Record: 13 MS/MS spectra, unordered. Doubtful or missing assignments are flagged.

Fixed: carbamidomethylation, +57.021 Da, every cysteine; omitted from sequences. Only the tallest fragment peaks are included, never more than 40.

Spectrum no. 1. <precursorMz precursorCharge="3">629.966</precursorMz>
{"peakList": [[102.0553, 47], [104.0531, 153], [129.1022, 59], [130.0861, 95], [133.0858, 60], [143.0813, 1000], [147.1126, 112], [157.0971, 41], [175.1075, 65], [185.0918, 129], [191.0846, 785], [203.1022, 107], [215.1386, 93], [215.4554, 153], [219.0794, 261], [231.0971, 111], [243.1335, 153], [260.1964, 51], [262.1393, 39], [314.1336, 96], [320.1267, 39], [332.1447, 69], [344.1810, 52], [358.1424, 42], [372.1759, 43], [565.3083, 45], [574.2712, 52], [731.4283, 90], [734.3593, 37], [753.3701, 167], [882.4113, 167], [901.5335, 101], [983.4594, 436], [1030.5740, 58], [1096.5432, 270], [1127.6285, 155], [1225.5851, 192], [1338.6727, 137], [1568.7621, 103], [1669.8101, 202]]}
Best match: SMTTELEITEGMRFDK (secure)
Modifications: none; Monoisotopic mass: 1886.8754 Da; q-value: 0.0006
Interpreted peaks: 102.06 [imm(E)]; 104.05 [imm(M)]; 129.10 [y_1-H2O]; 130.09 [y_1-NH3]; 147.11 [y_1]; 175.11 [TT-CO internal]; 185.09 [TT-H2O internal]; 191.08 [a_2]; 203.10 [TT internal]; 215.14 [IT internal]; 219.08 [b_2]; 231.10 [TE internal]; 243.13 [EL internal]; 262.14 [y_2]; 314.13 [TTE-H2O internal]; 320.13 [b_3]; 332.14 [TTE internal]; 344.18 [TEL internal]; 372.18 [ELE internal]; 565.31 [y_4]; 734.36 [y_12++]; 753.37 [y_6]; 882.41 [y_7]; 983.46 [y_8]; 1096.54 [y_9]; 1225.59 [y_10]; 1338.67 [y_11]; 1568.76 [y_13]; 1669.81 [y_14]

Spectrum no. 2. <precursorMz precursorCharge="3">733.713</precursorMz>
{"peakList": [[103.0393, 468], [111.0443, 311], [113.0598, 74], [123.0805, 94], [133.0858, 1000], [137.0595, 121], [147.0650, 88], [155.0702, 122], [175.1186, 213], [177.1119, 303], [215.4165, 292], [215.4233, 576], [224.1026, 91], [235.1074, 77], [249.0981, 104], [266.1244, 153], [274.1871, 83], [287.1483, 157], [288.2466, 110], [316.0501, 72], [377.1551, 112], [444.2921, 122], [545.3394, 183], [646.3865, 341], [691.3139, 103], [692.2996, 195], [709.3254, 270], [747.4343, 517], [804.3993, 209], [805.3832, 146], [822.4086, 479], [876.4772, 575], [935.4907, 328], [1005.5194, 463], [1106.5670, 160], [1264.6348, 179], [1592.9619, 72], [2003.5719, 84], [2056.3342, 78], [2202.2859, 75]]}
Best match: QHQLSDIIGTTEETTTGIVR (secure)
Modifications: none; Monoisotopic mass: 2198.1179 Da; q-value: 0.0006
Interpreted peaks: 175.12 [y_1]; 249.10 [b_2-NH3]; 266.12 [b_2]; 274.19 [y_2]; 377.16 [b_3-NH3]; 444.29 [y_4]; 545.34 [y_5]; 646.39 [y_6]; 691.31 [b_6-H2O]; 692.30 [b_6-NH3]; 709.33 [b_6]; 747.43 [y_7]; 804.40 [b_7-H2O]; 805.38 [b_7-NH3]; 822.41 [b_7]; 876.48 [y_8]; 935.49 [b_8]; 1005.52 [y_9]; 1106.57 [y_10]; 1264.63 [y_12]

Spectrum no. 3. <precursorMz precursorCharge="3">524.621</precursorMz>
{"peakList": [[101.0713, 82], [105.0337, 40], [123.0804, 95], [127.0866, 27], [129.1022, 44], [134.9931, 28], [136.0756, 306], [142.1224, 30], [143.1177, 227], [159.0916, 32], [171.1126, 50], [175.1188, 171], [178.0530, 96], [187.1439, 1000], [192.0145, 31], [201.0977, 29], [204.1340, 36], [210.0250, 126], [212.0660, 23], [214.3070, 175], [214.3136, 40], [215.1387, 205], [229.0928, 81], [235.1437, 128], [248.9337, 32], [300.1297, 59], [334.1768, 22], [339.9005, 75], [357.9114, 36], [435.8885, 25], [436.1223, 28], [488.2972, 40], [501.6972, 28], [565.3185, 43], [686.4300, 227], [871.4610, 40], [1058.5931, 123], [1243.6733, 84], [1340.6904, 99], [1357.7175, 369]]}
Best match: TLNNAGISDIRIER (probable)
Modifications: none; Monoisotopic mass: 1570.8427 Da; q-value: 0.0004
Interpreted peaks: 143.12 [GI-CO internal]; 171.11 [GI internal]; 175.12 [y_1]; 187.14 [a_2]; 201.10 [NN-CO internal]; 215.14 [b_2]; 229.09 [NN internal]; 300.13 [NNA internal]; 565.32 [y_10++]; 686.43 [y_5]; 871.46 [y_7-NH3]; 1058.59 [y_9]; 1243.67 [y_11]; 1340.69 [y_12-NH3]; 1357.72 [y_12]

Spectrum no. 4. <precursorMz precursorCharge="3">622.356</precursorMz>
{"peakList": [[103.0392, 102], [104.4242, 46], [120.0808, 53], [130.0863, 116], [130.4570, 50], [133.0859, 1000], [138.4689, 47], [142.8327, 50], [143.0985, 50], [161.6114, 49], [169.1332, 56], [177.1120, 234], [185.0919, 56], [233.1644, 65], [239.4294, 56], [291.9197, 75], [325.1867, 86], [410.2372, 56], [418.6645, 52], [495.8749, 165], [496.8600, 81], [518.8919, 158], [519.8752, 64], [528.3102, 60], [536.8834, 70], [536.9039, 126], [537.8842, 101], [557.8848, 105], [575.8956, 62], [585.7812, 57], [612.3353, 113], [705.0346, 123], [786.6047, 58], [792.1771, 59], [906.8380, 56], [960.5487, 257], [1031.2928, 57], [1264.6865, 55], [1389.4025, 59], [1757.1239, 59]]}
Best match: TTPIQAPPVPVQYQVVK (uncertain)
Interpreted peaks: 130.09 [y_1-NH3]; 185.09 [b_2-H2O]; 612.34 [b_6]; 960.55 [y_8]

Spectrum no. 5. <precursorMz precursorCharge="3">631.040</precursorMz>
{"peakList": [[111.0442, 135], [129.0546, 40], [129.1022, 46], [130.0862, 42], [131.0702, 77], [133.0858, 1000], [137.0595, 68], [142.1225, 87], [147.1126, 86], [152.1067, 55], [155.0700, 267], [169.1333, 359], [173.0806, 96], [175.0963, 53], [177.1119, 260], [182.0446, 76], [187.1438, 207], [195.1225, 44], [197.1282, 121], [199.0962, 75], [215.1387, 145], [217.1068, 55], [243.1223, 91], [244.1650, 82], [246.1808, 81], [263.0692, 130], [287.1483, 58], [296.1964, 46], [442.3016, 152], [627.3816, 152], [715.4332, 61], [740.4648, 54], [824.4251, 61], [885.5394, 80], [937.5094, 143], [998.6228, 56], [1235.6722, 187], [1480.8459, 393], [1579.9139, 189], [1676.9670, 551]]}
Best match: LTPVGDRLGELLGQPVVK (probable)
Modifications: none; Monoisotopic mass: 1890.0938 Da; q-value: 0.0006
Interpreted peaks: 129.10 [y_1-H2O]; 130.09 [y_1-NH3]; 147.11 [y_1]; 187.14 [a_2]; 197.13 [b_2-H2O]; 215.14 [b_2]; 246.18 [y_2]; 296.20 [PVV internal]; 442.30 [y_4]; 627.38 [y_6]; 740.46 [y_7]; 1480.85 [y_14]; 1579.91 [y_15]; 1676.97 [y_16]

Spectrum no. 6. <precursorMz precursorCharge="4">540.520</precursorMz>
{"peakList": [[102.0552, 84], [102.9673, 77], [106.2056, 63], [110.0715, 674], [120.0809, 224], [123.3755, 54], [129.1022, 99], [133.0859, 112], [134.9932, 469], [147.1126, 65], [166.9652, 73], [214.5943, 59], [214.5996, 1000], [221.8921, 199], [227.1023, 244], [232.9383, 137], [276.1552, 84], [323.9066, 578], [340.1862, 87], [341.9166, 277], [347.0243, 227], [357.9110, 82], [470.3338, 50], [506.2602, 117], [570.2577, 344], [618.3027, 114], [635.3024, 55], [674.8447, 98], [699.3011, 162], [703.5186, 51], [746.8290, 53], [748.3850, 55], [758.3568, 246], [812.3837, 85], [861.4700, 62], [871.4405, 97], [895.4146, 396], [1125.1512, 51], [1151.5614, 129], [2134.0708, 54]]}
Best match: IWRGEASAHPELLEFM[Oxidation]EK (probable)
Modifications: oxidation on M16; Monoisotopic mass: 2158.0517 Da; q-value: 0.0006
Interpreted peaks: 102.06 [imm(E)]; 110.07 [imm(H)]; 120.08 [imm(F)]; 129.10 [y_1-H2O]; 147.11 [y_1]; 276.16 [y_2]; 340.19 [PEL internal]; 506.26 [y_4-CH4SO]; 570.26 [y_4]; 635.30 [y_5-CH4SO]; 699.30 [y_5]; 748.39 [y_6-CH4SO]; 812.38 [y_6]; 861.47 [y_7-CH4SO]; 871.44 [b_8]; 1151.56 [y_9]

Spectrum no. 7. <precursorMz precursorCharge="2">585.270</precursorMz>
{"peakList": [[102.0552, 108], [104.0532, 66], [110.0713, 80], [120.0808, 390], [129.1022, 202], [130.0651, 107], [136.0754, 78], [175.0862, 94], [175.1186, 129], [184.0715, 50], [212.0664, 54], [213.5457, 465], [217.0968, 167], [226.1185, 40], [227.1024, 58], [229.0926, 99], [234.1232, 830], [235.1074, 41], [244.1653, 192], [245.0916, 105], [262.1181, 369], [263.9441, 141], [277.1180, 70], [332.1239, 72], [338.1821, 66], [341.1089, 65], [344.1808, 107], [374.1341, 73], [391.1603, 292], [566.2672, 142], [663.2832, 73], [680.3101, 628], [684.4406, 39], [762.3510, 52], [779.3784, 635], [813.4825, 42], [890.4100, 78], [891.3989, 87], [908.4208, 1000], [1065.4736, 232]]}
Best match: NFEVNNNYR (secure)
Modifications: none; Monoisotopic mass: 1168.5261 Da; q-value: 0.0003
Interpreted peaks: 102.06 [imm(E)]; 120.08 [imm(F)]; 136.08 [imm(Y)]; 175.12 [y_1]; 229.09 [NN internal]; 234.12 [a_2]; 245.09 [b_2-NH3]; 262.12 [b_2]; 277.12 [FE internal]; 338.18 [y_2]; 374.13 [b_3-NH3]; 391.16 [b_3]; 566.27 [y_4]; 663.28 [y_5-NH3]; 680.31 [y_5]; 762.35 [y_6-NH3]; 779.38 [y_6]; 890.41 [y_7-H2O]; 891.40 [y_7-NH3]; 908.42 [y_7]

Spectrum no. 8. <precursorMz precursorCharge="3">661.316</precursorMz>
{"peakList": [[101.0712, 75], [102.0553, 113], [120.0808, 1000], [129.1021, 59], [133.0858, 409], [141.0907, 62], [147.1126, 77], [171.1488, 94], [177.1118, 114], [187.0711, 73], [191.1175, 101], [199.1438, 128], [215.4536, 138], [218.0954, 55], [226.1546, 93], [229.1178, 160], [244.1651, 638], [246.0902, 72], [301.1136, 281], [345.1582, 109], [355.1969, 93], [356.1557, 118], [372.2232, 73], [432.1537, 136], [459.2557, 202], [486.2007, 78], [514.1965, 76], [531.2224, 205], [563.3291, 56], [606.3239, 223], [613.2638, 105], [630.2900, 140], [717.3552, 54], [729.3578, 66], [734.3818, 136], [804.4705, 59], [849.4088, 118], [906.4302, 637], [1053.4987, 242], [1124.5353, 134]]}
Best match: ADNMVVVEAFGDQFSQPK (secure)
Modifications: none; Monoisotopic mass: 1980.9251 Da; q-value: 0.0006
Interpreted peaks: 101.07 [imm(Q)]; 102.06 [imm(E)]; 120.08 [imm(F)]; 129.10 [y_1-H2O]; 147.11 [y_1]; 171.15 [VV-CO internal]; 187.07 [b_2]; 199.14 [VV internal]; 218.10 [NM-CO internal]; 226.15 [y_2-H2O]; 229.12 [VE internal]; 244.17 [y_2]; 246.09 [NM internal]; 301.11 [b_3]; 345.16 [NMV internal]; 355.20 [y_3-NH3]; 372.22 [y_3]; 432.15 [b_4]; 459.26 [y_4]; 514.20 [b_5-NH3]; 531.22 [b_5]; 606.32 [y_5]; 613.26 [b_6-NH3]; 630.29 [b_6]; 717.36 [y_6-NH3]; 729.36 [b_7]; 734.38 [y_6]; 849.41 [y_7]; 906.43 [y_8]; 1053.50 [y_9]; 1124.54 [y_10]

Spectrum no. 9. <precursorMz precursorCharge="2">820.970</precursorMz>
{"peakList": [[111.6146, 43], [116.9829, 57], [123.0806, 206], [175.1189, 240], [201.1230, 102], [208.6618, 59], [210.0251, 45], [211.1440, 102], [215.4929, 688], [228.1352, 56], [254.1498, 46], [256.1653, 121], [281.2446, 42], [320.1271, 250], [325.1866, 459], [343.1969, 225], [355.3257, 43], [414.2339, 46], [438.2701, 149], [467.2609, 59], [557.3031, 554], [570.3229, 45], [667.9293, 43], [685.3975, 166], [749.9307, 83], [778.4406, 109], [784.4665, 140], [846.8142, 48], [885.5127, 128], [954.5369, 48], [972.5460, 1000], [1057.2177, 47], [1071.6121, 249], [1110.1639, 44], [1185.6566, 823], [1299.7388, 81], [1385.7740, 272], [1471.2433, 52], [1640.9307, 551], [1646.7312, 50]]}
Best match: AAISINVSTVKPLGDR (secure)
Modifications: none; Monoisotopic mass: 1639.9257 Da; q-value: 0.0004
Interpreted peaks: 175.12 [y_1]; 201.12 [IS internal]; 211.14 [PL internal]; 228.14 [IN internal]; 256.17 [b_3]; 325.19 [b_4-H2O]; 343.20 [b_4]; 414.23 [SINV internal]; 438.27 [b_5-H2O]; 557.30 [y_5]; 570.32 [b_6]; 685.40 [y_6]; 749.93 [y_14++]; 784.47 [y_7]; 885.51 [y_8]; 954.54 [y_9-H2O]; 972.55 [y_9]; 1071.61 [y_10]; 1185.66 [y_11]; 1385.77 [y_13]; 1640.93 [p]

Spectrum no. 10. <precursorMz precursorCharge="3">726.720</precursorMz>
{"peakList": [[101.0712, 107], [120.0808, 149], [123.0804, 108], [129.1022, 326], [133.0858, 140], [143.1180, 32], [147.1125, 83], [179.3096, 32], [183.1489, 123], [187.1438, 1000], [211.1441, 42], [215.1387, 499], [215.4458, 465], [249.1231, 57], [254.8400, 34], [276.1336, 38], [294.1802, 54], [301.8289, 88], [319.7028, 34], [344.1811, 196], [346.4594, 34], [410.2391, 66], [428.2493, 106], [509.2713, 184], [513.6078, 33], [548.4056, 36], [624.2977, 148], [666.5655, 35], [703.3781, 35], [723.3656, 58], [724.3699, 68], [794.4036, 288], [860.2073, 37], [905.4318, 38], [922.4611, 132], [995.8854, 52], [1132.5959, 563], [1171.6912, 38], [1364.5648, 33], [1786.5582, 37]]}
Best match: TLEFQGEKLPIQAVDGSAFK (secure)
Modifications: none; Monoisotopic mass: 2177.1368 Da; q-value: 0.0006
Interpreted peaks: 101.07 [imm(Q)]; 120.08 [imm(F)]; 129.10 [y_1-H2O]; 147.11 [y_1]; 183.15 [LP-CO internal]; 187.14 [a_2]; 211.14 [LP internal]; 215.14 [b_2]; 276.13 [FQ internal]; 294.18 [y_2]; 344.18 [b_3]; 410.24 [PIQA internal]; 428.25 [GEKL internal]; 509.27 [y_5]; 624.30 [y_6]; 723.37 [y_7]; 794.40 [y_8]; 905.43 [y_9-NH3]; 922.46 [y_9]; 1132.60 [y_11]

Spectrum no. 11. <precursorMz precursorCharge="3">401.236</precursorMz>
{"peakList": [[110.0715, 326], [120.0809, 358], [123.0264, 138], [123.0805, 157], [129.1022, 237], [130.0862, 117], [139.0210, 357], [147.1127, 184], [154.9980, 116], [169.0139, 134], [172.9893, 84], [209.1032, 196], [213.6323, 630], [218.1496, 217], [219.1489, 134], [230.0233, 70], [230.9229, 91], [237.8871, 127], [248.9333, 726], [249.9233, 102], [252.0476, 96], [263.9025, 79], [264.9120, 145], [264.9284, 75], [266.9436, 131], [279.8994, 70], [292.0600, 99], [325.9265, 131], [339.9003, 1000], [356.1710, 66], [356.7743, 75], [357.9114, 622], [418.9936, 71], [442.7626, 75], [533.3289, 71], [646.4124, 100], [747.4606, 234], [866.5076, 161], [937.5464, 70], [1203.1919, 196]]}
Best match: VFAHTLTTLAK (secure)
Modifications: none; Monoisotopic mass: 1200.6867 Da; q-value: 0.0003
Interpreted peaks: 110.07 [imm(H)]; 120.08 [imm(F)]; 129.10 [y_1-H2O]; 130.09 [y_1-NH3]; 147.11 [y_1]; 218.15 [y_2]; 219.15 [a_2]; 356.17 [FAH internal]; 442.76 [y_8++]; 533.33 [y_5]; 646.41 [y_6]; 747.46 [y_7]; 866.51 [y_8-H2O]; 937.55 [y_9-H2O]

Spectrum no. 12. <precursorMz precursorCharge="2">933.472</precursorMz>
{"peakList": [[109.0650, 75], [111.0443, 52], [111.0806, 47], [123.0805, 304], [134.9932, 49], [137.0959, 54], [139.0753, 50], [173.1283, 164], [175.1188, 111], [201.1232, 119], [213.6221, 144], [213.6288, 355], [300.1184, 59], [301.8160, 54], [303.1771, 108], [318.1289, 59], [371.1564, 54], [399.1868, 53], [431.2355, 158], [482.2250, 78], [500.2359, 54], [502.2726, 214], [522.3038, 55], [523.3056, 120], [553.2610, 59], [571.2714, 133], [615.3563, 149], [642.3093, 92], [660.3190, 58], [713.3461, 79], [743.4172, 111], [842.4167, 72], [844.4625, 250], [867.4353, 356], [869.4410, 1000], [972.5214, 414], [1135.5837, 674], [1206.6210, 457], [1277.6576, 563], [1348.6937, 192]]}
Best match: SLTDTAAAYQTQLAQQR (secure)
Modifications: none; Monoisotopic mass: 1864.9279 Da; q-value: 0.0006
Interpreted peaks: 173.13 [a_2]; 175.12 [y_1]; 201.12 [b_2]; 300.12 [TDT-H2O internal]; 303.18 [y_2]; 318.13 [TDT internal]; 399.19 [b_4-H2O]; 431.24 [y_3]; 500.24 [b_5-H2O]; 502.27 [y_4]; 571.27 [b_6-H2O]; 615.36 [y_5]; 642.31 [b_7-H2O]; 660.32 [b_7]; 713.35 [b_8-H2O]; 743.42 [y_6]; 844.46 [y_7]; 972.52 [y_8]; 1135.58 [y_9]; 1206.62 [y_10]; 1277.66 [y_11]; 1348.69 [y_12]

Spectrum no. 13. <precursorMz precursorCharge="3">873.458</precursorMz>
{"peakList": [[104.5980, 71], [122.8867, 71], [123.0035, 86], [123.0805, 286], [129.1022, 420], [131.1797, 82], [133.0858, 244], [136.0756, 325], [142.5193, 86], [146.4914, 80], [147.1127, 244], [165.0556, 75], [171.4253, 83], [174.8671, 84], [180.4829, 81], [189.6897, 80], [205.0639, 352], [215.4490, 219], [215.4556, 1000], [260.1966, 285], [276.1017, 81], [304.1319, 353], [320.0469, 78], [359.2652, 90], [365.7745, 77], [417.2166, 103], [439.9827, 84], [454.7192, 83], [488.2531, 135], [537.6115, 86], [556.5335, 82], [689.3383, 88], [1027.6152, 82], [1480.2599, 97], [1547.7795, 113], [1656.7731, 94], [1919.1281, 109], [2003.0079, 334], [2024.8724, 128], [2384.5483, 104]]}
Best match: GM[Oxidation]VLAKPGSITPHTEFEGEVYVLK (probable)
Modifications: oxidation on M2; Monoisotopic mass: 2617.3462 Da; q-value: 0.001
Interpreted peaks: 129.10 [y_1-H2O]; 136.08 [imm(Y)]; 147.11 [y_1]; 205.06 [b_2]; 260.20 [y_2]; 304.13 [b_3]; 359.27 [y_3]; 417.22 [b_4]; 488.25 [b_5]; 1547.78 [y_13]; 2003.01 [y_18]

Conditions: The sample under study is from Synechocystis sp. PCC 6803. High-density culture, rhamnose induction 24 h, bead lysis, DDM solubilisation, anti-FLAG M2 co-IP, FLAG peptide elution; Lys-C/trypsin digestion, StageTip cleanup; EASY-nLC 1200 C18 36 min gradient, Q Exactive HF DDA top7 HCD. Proteins were cut into peptides with trypsin. Instrument: Q Exactive HF. Multiply charged fragments may be listed at their singly charged m/z, since the data were charge-deconvoluted.